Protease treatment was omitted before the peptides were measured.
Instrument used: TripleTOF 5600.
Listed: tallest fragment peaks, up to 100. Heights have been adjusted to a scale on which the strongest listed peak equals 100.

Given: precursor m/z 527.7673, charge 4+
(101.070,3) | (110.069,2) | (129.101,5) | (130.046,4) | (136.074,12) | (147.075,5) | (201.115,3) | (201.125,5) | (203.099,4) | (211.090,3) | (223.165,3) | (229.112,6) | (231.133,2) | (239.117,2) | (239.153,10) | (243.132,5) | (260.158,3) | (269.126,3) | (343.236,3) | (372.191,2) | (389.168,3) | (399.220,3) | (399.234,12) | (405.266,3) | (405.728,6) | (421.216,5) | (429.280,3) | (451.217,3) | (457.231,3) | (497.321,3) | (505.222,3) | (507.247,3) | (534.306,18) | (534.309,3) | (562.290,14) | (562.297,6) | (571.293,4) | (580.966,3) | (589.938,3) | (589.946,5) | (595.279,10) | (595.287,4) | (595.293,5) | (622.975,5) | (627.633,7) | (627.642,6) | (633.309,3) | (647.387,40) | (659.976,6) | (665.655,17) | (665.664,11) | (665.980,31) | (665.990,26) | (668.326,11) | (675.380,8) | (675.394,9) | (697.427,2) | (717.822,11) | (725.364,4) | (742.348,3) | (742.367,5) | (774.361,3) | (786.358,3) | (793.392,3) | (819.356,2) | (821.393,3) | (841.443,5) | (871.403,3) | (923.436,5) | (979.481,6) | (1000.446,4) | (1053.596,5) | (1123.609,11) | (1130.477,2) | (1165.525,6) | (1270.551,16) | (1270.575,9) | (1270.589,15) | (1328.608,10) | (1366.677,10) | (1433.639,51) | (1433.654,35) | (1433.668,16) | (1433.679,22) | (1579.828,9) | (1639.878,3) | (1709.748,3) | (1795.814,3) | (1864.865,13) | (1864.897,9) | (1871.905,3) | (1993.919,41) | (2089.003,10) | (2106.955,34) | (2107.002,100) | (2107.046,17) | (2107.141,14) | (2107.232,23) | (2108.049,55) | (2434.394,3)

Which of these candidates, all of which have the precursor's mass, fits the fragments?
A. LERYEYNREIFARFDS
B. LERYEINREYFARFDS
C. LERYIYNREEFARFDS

Candidate C: LERYIYNREEFARFDS. b and y ions that find a matching peak: 10 for A, 10 for B and 15 for C.

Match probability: 0.99
Labelled peaks: imm. Y at 136.074; b2 at 243.132; b3 at 399.234; a4 at 534.306; b4 at 562.297; b13+++ at 580.966; y5 at 595.287; a5 at 647.387; y15+++ at 665.655; y15+++ 13C at 665.980; y15+++ 13C at 665.990; b15+++ at 668.326; b5 at 675.380; y6 at 742.348; y7 at 871.403; y8 at 1000.446; y10 at 1270.575; b10 at 1366.677; y11 at 1433.639; y13 at 1709.748